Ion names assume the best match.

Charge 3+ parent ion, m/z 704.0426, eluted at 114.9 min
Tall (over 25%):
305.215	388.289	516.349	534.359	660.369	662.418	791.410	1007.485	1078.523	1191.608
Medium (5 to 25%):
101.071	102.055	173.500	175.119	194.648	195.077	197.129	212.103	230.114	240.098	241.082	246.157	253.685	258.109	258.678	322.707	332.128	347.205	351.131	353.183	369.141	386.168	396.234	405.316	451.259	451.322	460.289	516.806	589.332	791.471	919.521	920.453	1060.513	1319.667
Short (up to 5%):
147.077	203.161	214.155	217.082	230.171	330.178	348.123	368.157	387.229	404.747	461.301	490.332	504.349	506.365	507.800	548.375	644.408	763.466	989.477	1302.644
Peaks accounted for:
Imm-Q	101.071
Imm-E	102.055
y1	175.119
internal TQ-H2O	212.103
internal SE	217.082
internal TQ	230.114
internal QE-H2O	240.098
y2	246.157
internal QE	258.109
b2-H2O++	258.678
cleaved tag	305.215
b3-H2O++	322.707
y3-NH3	330.178
internal EMA	332.128
y3	347.205
internal SEM	348.123
internal QEQ-H2O	368.157
internal QEQ	386.168
b4-H2O++	387.229
b4++	396.234
a1	405.316
b5-H2O++	451.259
y4	460.289
a2	506.365
b6-H2O++	507.800
b2-H2O	516.349
b6++	516.806
b2	534.359
y5	589.332
b3-H2O	644.408
y6	660.369
b3	662.418
y7	791.410
b5	919.521
y8	920.453
y9-H2O	989.477
y9	1007.485
y10-H2O	1060.513
y10	1078.523
y11	1191.608
y12-NH3	1302.644
y12	1319.667
First choice: K[TMTpro]TQEQLASEMAELTAR [0.95]
Formula: C82[13C]7H153N23[15N]2O31S; Calculated mass: 2109.1061 Da; Precursor error: -0.0 ppm; Taxon: Mus musculus; Precursor neutral mass: 2109.106 Da

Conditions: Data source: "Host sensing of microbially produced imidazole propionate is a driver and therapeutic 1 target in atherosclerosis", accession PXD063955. The sample was prepared from Mus musculus. Proteins were digested with trypsin. Instrument: Orbitrap Fusion; fragmentation: HCD.